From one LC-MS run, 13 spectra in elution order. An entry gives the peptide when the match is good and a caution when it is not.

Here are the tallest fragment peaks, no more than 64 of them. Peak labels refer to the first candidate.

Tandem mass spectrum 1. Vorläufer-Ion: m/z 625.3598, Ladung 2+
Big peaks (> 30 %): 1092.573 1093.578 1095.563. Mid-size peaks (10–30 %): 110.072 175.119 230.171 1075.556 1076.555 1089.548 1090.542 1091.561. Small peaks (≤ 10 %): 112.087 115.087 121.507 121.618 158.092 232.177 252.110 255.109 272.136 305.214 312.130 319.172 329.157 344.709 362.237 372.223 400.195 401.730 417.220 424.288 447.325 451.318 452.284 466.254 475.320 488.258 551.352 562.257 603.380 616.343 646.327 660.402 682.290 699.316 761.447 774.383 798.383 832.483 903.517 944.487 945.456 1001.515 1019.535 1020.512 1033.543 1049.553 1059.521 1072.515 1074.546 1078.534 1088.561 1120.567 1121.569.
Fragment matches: 175.119 y(1); 305.214 tag ion; 112.087 immonium R-NH3; 646.327 y(7); 158.092 y(1)-NH3; 362.237 b(1); 475.320 b(2); 832.483 b(6); 272.136 y(2)-NH3; 761.447 b(5); 774.383 y(8); 603.380 b(3); 616.343 precursor-NH3^2; 329.157 y(3)-NH3; 660.402 b(4); 903.517 b(7); 488.258 y(5); 447.325 a(2); 417.220 y(4); 400.195 y(4)-NH3
First choice: (+304.21)-GLQGTAAGNR selected as M+1
Certainty: 90%
PTMs: a TMTpro tag on the N-terminus
Cleavages seen: 8 of 9

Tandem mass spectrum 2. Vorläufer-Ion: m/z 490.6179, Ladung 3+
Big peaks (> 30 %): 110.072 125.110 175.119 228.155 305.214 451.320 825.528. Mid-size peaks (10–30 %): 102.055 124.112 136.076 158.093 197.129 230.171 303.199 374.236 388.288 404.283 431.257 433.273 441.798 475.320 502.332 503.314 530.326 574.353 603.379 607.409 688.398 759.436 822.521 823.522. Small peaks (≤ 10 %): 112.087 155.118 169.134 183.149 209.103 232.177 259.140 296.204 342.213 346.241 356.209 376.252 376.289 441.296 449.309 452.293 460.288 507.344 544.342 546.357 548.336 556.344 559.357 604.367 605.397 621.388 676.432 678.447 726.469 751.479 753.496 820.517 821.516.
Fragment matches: 110.072 immonium H; 175.119 y(1); 305.214 tag ion; 574.353 b(3); 475.320 a(2); 759.436 y(7); 503.314 b(2); 688.398 y(6); 102.055 immonium E; 158.093 y(1)-NH3; 559.357 y(5); 546.357 a(3); 356.209 b(4)^2; 460.288 y(4); 556.344 b(3)-H2O; 112.087 immonium R-NH3; 342.213 y(3)-NH3
First choice: (+304.21)-PTAHAEVTAIR
Certainty: 99%
PTMs: a TMTpro tag on the N-terminus
Cleavages seen: 7 of 10
From protein: Guanosine deaminase (GSDA, Q94BU8)
Taxon: Arabidopsis thaliana

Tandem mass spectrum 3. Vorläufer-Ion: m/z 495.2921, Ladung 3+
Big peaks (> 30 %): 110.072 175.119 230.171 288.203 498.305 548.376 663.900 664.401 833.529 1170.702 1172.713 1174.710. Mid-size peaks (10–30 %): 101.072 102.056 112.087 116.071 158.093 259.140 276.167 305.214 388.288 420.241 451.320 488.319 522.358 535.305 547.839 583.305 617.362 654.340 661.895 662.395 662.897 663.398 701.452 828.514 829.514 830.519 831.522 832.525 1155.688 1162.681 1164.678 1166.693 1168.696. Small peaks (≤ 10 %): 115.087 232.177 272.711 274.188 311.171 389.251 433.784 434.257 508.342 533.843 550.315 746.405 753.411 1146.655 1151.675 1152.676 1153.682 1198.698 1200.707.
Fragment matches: 110.072 immonium H; 451.320 y(1); 305.214 tag ion; 654.340 b(3); 830.519 y(5) iso1; 522.358 y(2); 829.514 y(5); 420.241 b(1); 583.305 b(2); 753.411 b(4)
First choice: (+304.21)-DYAVAHAK(+304.21) selected as M+1
Certainty: 75%

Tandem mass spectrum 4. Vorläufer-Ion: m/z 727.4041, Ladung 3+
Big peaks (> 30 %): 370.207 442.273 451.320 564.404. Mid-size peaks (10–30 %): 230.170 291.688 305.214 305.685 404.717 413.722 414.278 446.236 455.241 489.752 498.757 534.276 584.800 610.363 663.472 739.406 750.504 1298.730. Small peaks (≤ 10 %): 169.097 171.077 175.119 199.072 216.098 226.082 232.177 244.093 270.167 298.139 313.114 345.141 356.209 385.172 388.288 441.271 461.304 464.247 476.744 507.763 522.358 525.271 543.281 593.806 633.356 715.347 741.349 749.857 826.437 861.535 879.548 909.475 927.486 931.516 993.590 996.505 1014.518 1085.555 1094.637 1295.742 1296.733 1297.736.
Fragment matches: 442.273 b(1); 564.404 y(2); 451.320 y(1); 370.207 b(4)^2; 498.757 b(7)-H2O^2; 750.504 y(4); 534.276 b(8)-H2O^2; 414.278 a(1); 663.472 y(3); 584.800 b(9)-H2O^2; 739.406 b(4); 305.685 b(3)^2; 413.722 b(5)^2; 305.214 tag ion; 455.241 b(6)-H2O^2; 610.363 b(3); 404.717 b(5)-H2O^2; 298.139 int. PAE; 216.098 int. TN; 507.763 b(7)^2; 879.548 y(5); 464.247 b(6)^2; 244.093 int. NE; 993.590 y(6); 826.437 b(5); 169.097 int. PA; 270.167 b(2)^2; 593.806 b(9)^2; 715.347 b(11)^2; 1014.518 b(7); 1085.555 b(8); 909.475 b(6)-H2O; 996.505 b(7)-H2O; 226.082 int. NE-H2O; 385.172 int. PAES; 749.857 b(12)-H2O^2; 543.281 b(8)^2; 927.486 b(6); 345.141 int. TNE; 861.535 y(5)-H2O; 1094.637 y(7)
First choice: (+304.21)-HPAESTSATNESVLK(+304.21) selected as M+1
Certainty: 99%
PTMs: a TMTpro tag on the N-terminus and a TMTpro tag on K15
Cleavages seen: 14 of 14

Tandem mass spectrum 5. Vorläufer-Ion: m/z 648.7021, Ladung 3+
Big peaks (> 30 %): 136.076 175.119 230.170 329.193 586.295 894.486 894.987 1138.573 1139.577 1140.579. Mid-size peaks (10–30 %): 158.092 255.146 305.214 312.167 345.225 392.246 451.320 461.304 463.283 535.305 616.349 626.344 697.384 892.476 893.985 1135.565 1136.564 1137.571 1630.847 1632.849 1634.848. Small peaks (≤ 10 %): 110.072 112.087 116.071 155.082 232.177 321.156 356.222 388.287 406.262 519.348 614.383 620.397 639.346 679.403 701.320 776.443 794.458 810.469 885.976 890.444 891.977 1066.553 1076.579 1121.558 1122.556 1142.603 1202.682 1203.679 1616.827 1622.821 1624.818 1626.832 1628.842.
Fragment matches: 586.295 y(6); 329.193 y(3); 175.119 y(1); 136.076 immonium Y; 305.214 tag ion; 392.246 b(1); 697.384 b(4); 626.344 b(3); 312.167 y(3)-NH3; 463.283 b(2); 255.146 y(2)-NH3; 158.092 y(1)-NH3; 112.087 immonium R-NH3; 701.320 y(7); 679.403 b(7)^2; 810.469 b(5)
First choice: (+304.21)-SAYAIK(+304.21)DGAEGPR selected as M+1
Certainty: 99%
PTMs: a TMTpro tag on the N-terminus and a TMTpro tag on K6
Cleavages seen: 9 of 12

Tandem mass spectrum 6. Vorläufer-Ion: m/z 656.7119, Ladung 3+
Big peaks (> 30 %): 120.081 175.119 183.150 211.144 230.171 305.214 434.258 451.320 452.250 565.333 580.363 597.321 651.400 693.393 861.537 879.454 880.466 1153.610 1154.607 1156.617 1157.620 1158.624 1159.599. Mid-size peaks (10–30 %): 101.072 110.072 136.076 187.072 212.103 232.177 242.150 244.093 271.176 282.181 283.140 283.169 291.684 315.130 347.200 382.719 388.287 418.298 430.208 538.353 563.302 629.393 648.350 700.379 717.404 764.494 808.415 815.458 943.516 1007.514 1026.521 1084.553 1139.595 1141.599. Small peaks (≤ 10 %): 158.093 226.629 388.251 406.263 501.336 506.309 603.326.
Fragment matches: 451.320 y(1); 651.400 y(3); 452.250 b(1); 861.537 y(5); 879.454 b(5); 305.214 tag ion; 580.363 y(2); 565.333 b(2); 693.393 b(3); 101.072 immonium Q; 815.458 b(5)-CH4SO; 1007.514 b(6); 943.516 b(6)-CH4SO; 282.181 int. PLA; 629.393 b(3)-CH4SO; 315.130 int. QAD; 501.336 b(2)-CH4SO
First choice: (+304.21)-M(+15.99)LQADQVPLAEK(+304.21) selected as M+1
Certainty: 99%
PTMs: a TMTpro tag on the N-terminus, oxidation on M1 and a TMTpro tag on K12
Cleavages seen: 9 of 11

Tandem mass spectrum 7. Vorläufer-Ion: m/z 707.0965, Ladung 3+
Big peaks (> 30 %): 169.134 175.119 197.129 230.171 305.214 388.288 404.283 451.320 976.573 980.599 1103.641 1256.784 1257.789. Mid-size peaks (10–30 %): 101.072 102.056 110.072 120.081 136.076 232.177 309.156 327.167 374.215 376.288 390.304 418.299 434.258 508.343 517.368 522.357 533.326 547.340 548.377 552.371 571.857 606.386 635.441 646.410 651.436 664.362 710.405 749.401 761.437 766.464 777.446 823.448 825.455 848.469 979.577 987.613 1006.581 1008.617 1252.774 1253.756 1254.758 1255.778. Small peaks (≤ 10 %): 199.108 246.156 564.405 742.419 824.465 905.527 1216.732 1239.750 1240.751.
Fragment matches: 451.320 y(1); 305.214 tag ion; 976.573 y(6); 434.258 b(1); 635.441 y(3); 136.076 immonium Y; 710.405 b(3); 547.340 b(2); 522.357 y(2); 102.056 immonium E; 571.857 b(4)^2; 742.419 b(7)^2; 1240.751 b(5) iso1; 1239.750 b(5)
First choice: (+304.21)-ELYK(+304.21)PEDLAK(+304.21) selected as M+1
Certainty: 99%
PTMs: a TMTpro tag on the N-terminus, a TMTpro tag on K4 and a TMTpro tag on K10
Cleavages seen: 8 of 9

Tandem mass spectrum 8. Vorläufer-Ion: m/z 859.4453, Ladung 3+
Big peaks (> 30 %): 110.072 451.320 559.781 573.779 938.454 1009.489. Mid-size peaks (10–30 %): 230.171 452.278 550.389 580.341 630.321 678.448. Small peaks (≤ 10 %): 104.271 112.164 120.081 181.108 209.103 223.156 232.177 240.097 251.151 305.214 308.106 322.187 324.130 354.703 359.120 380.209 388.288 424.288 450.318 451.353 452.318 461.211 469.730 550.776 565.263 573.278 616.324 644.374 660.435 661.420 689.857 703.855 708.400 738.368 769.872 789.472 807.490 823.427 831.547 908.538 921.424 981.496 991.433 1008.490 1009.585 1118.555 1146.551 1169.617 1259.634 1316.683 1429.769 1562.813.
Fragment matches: 110.072 immonium H; 1009.489 b(6); 573.779 b(7)^2; 451.320 y(1); 938.454 b(5); 550.389 y(2); 580.341 b(2); 630.321 b(8)^2; 678.448 y(3); 1316.683 y(8); 807.490 y(4); 908.538 y(5); 305.214 tag ion; 1146.551 b(7); 823.427 b(4); 1169.617 y(7); 209.103 int. AH; 661.420 y(3)-NH3; 703.855 b(9)^2; 708.400 b(3); 1009.585 y(6); 223.156 int. HI-CO; 181.108 int. AH-CO; 1118.555 a(7); 981.496 a(6); 251.151 int. HI; 359.120 int. QDD; 322.187 int. AHI; 1429.769 y(9); 424.288 a(1); 120.081 immonium F; 789.472 y(4)-H2O; 324.130 int. DAH; 1259.634 b(8); 308.106 int. FC(+57.02); 565.263 b(7)-NH3^2; 921.424 b(5)-NH3; 660.435 y(3)-H2O
First choice: (+304.21)-FQQDDAHIFC(+57.02)TTEQVK(+304.21) selected as M+1
Certainty: 99%
PTMs: a TMTpro tag on the N-terminus, carbamidomethylation on C10 and a TMTpro tag on K16
Cleavages seen: 14 of 15

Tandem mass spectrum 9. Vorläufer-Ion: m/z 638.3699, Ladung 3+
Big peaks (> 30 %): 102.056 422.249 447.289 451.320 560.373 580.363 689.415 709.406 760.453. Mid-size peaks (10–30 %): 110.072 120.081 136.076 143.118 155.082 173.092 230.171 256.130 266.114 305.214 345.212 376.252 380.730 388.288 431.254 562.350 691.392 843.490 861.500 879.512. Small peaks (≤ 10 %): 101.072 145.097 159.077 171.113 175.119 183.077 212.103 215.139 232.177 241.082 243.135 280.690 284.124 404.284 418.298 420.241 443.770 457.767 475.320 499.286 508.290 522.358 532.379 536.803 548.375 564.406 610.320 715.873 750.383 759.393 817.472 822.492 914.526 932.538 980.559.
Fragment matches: 451.320 y(1); 689.415 b(4); 560.373 b(3); 580.363 y(2); 760.453 b(5); 447.289 b(2); 709.406 y(3); 102.056 immonium E; 305.214 tag ion; 155.082 int. AT-H2O; 376.252 b(1); 843.490 b(6)-H2O; 861.500 b(6); 431.254 y(5)-H2O^2; 879.512 y(5); 143.118 int. GL-CO; 691.392 y(3)-H2O; 173.092 int. AT; 562.350 y(2)-H2O; 243.135 int. LE; 822.492 y(4); 171.113 int. GL; 145.097 int. AT-CO; 980.559 y(6); 159.077 int. TG; 215.139 int. LE-CO; 932.538 b(7); 914.526 b(7)-H2O; 532.379 a(3)
First choice: (+304.21)-AALEATATGLEEK(+304.21) selected as M+1
Certainty: 99%
PTMs: a TMTpro tag on the N-terminus and a TMTpro tag on K13
Cleavages seen: 12 of 12

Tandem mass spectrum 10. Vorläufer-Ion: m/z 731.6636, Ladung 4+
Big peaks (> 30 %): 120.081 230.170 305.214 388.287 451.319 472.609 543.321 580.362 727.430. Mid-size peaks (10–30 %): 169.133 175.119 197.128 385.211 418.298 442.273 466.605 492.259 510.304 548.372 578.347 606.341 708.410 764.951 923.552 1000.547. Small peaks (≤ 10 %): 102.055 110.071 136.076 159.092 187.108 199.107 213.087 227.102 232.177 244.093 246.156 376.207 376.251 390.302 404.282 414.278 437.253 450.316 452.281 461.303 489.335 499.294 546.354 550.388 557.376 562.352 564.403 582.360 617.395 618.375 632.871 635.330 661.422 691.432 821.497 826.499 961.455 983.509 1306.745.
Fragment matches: 451.319 y(1); 727.430 y(3); 472.609 b(7)^3; 120.081 immonium F; 305.214 tag ion; 580.362 y(2); 543.321 b(2); 169.133 int. PV-CO; 442.273 b(1); 510.304 b(8)^3; 197.128 int. PV; 923.552 y(5); 764.951 b(8)^2; 492.259 b(6)^2; 385.211 b(4)^2; 708.410 b(7)^2; 1000.547 b(12)^2; 227.102 int. PE; 102.055 immonium E; 826.499 y(4); 213.087 int. DP; 661.422 int. DK(+304.21)L; 562.352 y(2)-H2O; 376.207 b(4)-H2O^2; 414.278 a(1); 110.071 immonium H; 199.107 int. TP; 821.497 b(9)^2; 244.093 int. NE; 983.509 b(6)
First choice: (+304.21)-HTPEVDK(+304.21)LLNEDPVFEK(+304.21) selected as M+1
Certainty: 45%
Runners-up: (+304.21)-HTPEVDK(+304.21)ILNEDPVFEK(+304.21) selected as M+1 45%; (+304.21)-HTPEVDK(+304.21)LLN(+0.98)EDPVFEK(+304.21) 5%

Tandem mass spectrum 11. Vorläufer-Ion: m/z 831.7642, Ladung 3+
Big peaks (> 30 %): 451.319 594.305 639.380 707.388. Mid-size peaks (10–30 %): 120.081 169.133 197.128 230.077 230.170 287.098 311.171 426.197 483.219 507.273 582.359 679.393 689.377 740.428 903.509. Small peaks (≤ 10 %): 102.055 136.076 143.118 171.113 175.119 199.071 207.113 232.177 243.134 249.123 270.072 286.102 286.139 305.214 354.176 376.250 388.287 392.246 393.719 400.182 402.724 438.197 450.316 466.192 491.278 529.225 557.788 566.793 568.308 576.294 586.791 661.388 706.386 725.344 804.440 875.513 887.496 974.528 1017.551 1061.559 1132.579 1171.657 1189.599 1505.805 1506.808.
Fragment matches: 707.388 b(4); 451.319 y(1); 639.380 y(3); 594.305 b(3); 740.428 y(4); 679.393 a(4); 120.081 immonium F; 426.197 int. PVND; 903.509 b(6); 582.359 y(2); 507.273 b(2); 689.377 b(4)-H2O; 287.098 int. NDG; 230.077 int. ND; 169.133 int. PV-CO; 311.171 int. PVN; 483.219 int. PVNDG; 197.128 int. PV; 305.214 tag ion; 887.496 y(5); 1189.599 b(9); 576.294 b(3)-H2O; 1061.559 y(7); 143.118 int. GL-CO; 392.246 b(1); 974.528 y(6); 171.113 int. GL; 804.440 b(5); 1132.579 b(8); 1017.551 b(7); 249.123 int. FT; 243.134 int. LE; 875.513 a(6); 400.182 int. NDGL; 286.139 int. DGL; 102.055 immonium E
First choice: (+304.21)-SDSLPVNDGLESSFTGMK(+304.21) selected as M+1
Certainty: 99%
PTMs: a TMTpro tag on the N-terminus and a TMTpro tag on K18
Cleavages seen: 16 of 17

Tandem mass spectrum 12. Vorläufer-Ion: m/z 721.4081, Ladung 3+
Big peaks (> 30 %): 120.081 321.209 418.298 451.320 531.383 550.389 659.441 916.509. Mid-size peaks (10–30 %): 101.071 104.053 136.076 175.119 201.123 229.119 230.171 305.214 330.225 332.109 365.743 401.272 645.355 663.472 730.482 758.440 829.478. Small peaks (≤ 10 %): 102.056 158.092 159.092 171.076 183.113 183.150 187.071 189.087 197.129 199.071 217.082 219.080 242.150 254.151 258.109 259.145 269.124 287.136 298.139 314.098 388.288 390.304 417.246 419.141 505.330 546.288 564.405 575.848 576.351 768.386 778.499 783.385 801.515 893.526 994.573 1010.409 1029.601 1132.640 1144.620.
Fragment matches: 916.509 y(8); 418.298 b(1); 659.441 b(3); 531.383 b(2); 175.119 y(1); 730.482 b(4); 758.440 y(6); 305.214 tag ion; 829.478 y(7); 645.355 y(5); 101.071 immonium Q; 332.109 int. DTD; 1029.601 y(9); 801.515 b(5); 546.288 y(4); 314.098 int. DTD-H2O; 417.246 y(3); 287.136 y(2)-NH3; 102.056 immonium E; 258.109 int. AAD; 1144.620 y(10); 390.304 a(1); 158.092 y(1)-NH3
First choice: (+304.21)-ILQAADTDISALVEIER selected as M+1
Certainty: 99%
PTMs: a TMTpro tag on the N-terminus
Cleavages seen: 14 of 16

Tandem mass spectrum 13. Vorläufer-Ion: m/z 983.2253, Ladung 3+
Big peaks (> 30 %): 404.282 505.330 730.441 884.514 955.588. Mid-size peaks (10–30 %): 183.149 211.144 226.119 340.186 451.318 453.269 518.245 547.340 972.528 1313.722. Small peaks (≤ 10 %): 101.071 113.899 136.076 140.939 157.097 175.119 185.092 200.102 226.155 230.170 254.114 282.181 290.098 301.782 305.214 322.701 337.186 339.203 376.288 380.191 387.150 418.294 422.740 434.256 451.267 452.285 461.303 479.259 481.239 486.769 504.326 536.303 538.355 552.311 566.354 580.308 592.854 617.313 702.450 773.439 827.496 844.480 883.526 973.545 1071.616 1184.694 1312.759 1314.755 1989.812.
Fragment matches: 518.245 y(5); 1313.722 b(9); 547.340 b(2); 972.528 b(6); 773.439 b(4); 844.480 b(5); 305.214 tag ion; 1184.694 b(8); 434.256 b(1); 101.071 immonium Q; 617.313 y(6)
First choice: (+304.21)-ELPEAQVLEPIAGIPLEILVPSSDI selected as M+1
Certainty: 90%
PTMs: a TMTpro tag on the N-terminus
Cleavages seen: 9 of 24
From protein: Metallo-hydrolase/oxidoreductase superfamily protein (T3M22.5, Q9C535)
Taxon: Arabidopsis thaliana

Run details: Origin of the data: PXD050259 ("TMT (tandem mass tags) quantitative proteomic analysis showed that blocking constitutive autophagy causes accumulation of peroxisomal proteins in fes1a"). Biological source: Arabidopsis thaliana. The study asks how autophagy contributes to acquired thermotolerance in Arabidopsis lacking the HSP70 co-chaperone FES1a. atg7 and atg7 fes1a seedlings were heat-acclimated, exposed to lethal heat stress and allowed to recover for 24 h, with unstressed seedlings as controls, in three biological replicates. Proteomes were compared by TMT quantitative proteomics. Sample details: material: seedlings; medium: MS solid medium. Enzyme: trypsin. Acquired on Q Exactive HF with HCD.